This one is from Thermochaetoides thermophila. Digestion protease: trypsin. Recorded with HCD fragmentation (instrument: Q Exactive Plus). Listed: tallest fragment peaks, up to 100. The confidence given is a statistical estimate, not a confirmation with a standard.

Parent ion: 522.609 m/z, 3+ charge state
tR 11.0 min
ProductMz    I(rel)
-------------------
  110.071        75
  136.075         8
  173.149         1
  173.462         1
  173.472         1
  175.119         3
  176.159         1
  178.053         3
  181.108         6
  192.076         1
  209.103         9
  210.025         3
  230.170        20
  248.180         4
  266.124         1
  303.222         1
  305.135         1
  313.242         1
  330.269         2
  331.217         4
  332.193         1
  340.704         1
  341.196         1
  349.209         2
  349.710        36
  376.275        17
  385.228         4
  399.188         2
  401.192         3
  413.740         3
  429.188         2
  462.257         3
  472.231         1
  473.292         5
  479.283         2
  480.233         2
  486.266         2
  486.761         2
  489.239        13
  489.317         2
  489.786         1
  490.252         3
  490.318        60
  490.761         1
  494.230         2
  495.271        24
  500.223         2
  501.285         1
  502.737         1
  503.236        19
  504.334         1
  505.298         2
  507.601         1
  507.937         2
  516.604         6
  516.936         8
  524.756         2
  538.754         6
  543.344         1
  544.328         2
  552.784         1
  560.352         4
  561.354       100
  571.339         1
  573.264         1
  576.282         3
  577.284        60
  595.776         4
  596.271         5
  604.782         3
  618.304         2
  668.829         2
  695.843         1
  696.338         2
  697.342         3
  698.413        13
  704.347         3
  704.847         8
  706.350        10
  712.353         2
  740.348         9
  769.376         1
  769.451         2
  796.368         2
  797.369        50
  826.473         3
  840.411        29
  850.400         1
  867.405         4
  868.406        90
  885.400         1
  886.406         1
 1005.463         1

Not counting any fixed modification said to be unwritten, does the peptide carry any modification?
Yes. Modification(s): a TMT 6/10/11-plex tag on the N-terminus and a TMT 6/10/11-plex tag on K10.

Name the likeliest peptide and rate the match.
- [TMT6plex]-TMDYGAHANK[TMT6plex]	99%

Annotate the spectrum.
376.275 -> y1 | 490.318 -> y2 | 561.354 -> y3 | 698.413 -> y4 | 349.710 -> y4²⁺ | 769.451 -> y5 | 385.228 -> y5²⁺ | 826.473 -> y6 | 413.740 -> y6²⁺ | 495.271 -> y7²⁺ | 552.784 -> y8²⁺ | 618.304 -> y9²⁺ | 331.217 -> b1 | 462.257 -> b2 | 577.284 -> b3 | 740.348 -> b4 | 797.369 -> b5 | 868.406 -> b6 | 1005.463 -> b7 | 503.236 -> b7²⁺ | 538.754 -> b8²⁺ | 595.776 -> b9²⁺ | 473.292 -> y2-NH3 | 543.344 -> y3-H2O | 544.328 -> y3-NH3 | 341.196 -> y4-NH3²⁺ | 486.761 -> y7-NH3²⁺ | 850.400 -> b6-H2O | 494.230 -> b7-H2O²⁺ | 303.222 -> a1 | 712.353 -> a4 | 769.376 -> a5 | 840.411 -> a6 | 516.604 -> prec-H2O³⁺ | 516.936 -> prec-NH3³⁺ | 181.108 -> internal AH-CO | 209.103 -> internal AH | 266.124 -> internal GAH | 429.188 -> internal YGAH | 110.071 -> immonium H | 136.075 -> immonium Y | 230.170 -> whole tag

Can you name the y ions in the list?
y1, y2, y3, y4, y5, y6, y7, y8 and y9.

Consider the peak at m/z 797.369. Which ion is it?
The peak at m/z 797.369 comes from b5, that is, the first 5 residues (TMDYG), charge 1+.